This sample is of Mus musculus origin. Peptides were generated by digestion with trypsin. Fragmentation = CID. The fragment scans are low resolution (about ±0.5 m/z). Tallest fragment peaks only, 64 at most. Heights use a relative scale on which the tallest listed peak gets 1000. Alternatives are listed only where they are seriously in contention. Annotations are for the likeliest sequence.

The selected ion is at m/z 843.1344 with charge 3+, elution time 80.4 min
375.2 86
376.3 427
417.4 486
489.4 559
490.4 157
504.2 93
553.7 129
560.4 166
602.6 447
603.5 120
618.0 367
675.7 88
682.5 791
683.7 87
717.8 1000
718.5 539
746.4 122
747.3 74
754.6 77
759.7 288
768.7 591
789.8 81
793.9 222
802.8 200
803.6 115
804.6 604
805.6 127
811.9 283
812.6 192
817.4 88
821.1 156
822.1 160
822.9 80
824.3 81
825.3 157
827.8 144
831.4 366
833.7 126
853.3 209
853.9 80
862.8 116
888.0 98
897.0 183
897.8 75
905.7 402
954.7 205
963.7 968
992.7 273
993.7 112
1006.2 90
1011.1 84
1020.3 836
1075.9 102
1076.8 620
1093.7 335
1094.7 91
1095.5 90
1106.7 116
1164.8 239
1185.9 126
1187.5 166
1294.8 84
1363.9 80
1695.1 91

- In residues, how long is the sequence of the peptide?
  17 amino acid residues.

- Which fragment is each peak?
  717.8 b9^2 or y4, 963.7 b14^2, 1020.3 b15^2, 682.5 b8^2, 1076.8 b16^2, 804.6 y5, 768.7 b10^2, 489.4 y2, 718.5 b2, 417.4 b3^2, 602.6 y3, 376.3 y1, 905.7 y6, 618.0 b7^2, 1093.7 y8, 759.7 b10-H2O^2, 811.9 b11^2, 992.7 y7, 1164.8 y9, 954.7 b14-H2O^2, 490.4 y2 M+1, 833.7 b3, 603.5 y3 M+1, 862.8 b12^2, 1106.7 b6, 993.7 y7 M+1, 1094.7 y8 M+1, 1695.1 y14, 1011.1 b15-H2O^2, 1363.9 b8

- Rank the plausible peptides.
  [+229.1629]-MK[+229.1629]DSSVQEATSTSDILK[+229.1629] (99%)

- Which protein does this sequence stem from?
  Serine/arginine repetitive matrix protein 1 (Srrm1, Q52KI8), residues 230 to 246.

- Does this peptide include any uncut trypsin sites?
  1; cleavage was missed after K2.

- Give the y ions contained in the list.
  y1, y2, y3, y5, y6, y7, y8, y9 and y14.

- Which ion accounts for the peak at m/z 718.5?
  Assignment for m/z 718.5: b2, i.e. the first 2 residues (MK), charge 1+.